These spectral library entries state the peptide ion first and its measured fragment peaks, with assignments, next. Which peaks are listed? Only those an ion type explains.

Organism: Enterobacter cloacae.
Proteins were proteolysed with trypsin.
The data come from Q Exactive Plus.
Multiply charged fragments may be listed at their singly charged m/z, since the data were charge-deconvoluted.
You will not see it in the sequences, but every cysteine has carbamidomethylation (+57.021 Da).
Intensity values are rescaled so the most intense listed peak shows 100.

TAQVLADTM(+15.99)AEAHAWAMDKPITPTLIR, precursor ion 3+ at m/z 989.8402
228.135	9	internal QV
299.173	5	internal AQV
301.152	51	b3
372.228	6	a4
400.219	29	b4
513.307	6	b5
599.392	10	y5
700.436	4	y6
875.488	6	y15^2+
910.574	35	y8
1038.678	27	y9
1135.093	12	y20^2+
1192.597	21	y21^2+
1284.664	25	y23^2+
1541.873	8	y13
1612.898	7	y14
1749.959	7	y15
2021.066	16	y18
2269.150	14	y20
2455.221	100	y22
2504.310	46	y23-CH4SO
2667.359	19	y24
Match probability: 99%